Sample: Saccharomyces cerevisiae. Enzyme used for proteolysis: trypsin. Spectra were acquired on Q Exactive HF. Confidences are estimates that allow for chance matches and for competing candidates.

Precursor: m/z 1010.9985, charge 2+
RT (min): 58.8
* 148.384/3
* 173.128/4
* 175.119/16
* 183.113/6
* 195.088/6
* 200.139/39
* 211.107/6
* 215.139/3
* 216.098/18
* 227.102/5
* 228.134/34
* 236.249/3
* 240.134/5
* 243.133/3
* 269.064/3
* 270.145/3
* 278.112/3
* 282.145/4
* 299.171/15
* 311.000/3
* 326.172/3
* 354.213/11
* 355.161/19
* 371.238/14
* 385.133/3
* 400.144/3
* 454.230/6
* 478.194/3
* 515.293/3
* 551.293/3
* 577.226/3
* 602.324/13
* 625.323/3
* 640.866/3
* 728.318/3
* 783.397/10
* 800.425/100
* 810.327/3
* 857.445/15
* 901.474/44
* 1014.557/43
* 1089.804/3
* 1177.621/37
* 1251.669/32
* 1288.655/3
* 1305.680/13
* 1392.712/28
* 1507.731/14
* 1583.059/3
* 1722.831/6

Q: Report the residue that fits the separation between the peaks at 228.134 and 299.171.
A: The spacing comes out at 71.037. That corresponds to alanine (A), residue mass 71.037.

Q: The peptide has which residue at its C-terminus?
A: Arginine [R].

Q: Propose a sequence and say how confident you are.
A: NLANTDSQYLTPTSGSPVR
Match probability: 99%

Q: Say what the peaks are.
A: 175.119: y1+ | 200.139: a2+ | 211.107: b2-NH3+ | 215.139: internal LT | 216.098: internal NT | 228.134: b2+ | 282.145: b3-NH3+ | 299.171: b3+ | 354.213: y3-NH3+ | 371.238: y3+ | 515.293: y5+ | 602.324: y6+ | 783.397: y8-NH3+ | 800.425: y8+ | 901.474: y9+ | 1014.557: y10+ | 1177.621: y11+ | 1288.655: y12-NH3+ | 1305.680: y12+ | 1392.712: y13+ | 1507.731: y14+ | 1722.831: y16+

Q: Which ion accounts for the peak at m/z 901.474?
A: m/z: 901.474 | Ion: y9+ | Description: the last 9 residues (TPTSGSPVR), charge 1+

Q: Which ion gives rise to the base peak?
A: m/z: 800.425 | Ion: y8+ | Description: the last 8 residues (PTSGSPVR), charge 1+